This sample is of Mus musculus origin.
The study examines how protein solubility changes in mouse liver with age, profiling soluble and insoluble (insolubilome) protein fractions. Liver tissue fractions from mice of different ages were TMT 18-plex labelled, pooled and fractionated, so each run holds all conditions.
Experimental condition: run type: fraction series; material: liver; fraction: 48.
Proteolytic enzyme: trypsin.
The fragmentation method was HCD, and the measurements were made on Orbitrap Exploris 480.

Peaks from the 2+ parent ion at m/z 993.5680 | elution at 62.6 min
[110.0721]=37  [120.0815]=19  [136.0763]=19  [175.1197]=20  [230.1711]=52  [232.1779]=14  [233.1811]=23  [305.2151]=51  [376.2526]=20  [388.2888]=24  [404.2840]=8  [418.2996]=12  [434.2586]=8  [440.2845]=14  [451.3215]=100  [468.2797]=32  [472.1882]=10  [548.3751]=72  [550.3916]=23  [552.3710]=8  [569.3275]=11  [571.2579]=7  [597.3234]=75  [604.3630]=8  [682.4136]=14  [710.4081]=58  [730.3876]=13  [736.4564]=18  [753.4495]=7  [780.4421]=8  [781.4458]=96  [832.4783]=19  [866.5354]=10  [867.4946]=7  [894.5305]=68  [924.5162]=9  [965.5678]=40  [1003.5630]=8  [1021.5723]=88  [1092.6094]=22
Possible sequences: {"[TMTpro]-YEIALAPGMGEVK[TMTpro]": "very strong, 99%"}
Calculated monoisotopic mass: 1985.1153 Da | Error: +3.1 ppm | Share of listed intensity explained: 68% | Bond coverage: 11 of 12 | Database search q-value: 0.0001 | Protein match: Sterol 26-hydroxylase, mitochondrial (Cyp27a1, Q9DBG1) | Organism: Mus musculus | Measured neutral mass: 1985.121 Da | Order not fixed by the main ion series: G10-E11
What each peak is: 136.0763 imm(Y), 305.2151 intact tag, 440.2845 a1, 451.3215 y1, 468.2797 b1, 472.1882 internal-PGMGE, 550.3916 y2, 569.3275 a2, 571.2579 internal-PGMGEV, 597.3234 b2, 682.4136 a3, 710.4081 b3, 736.4564 y4, 753.4495 a4, 781.4458 b4, 866.5354 a5, 867.4946 y5, 894.5305 b5, 924.5162 y6, 965.5678 b6, 1003.5630 y7-H2O, 1021.5723 y7, 1092.6094 y8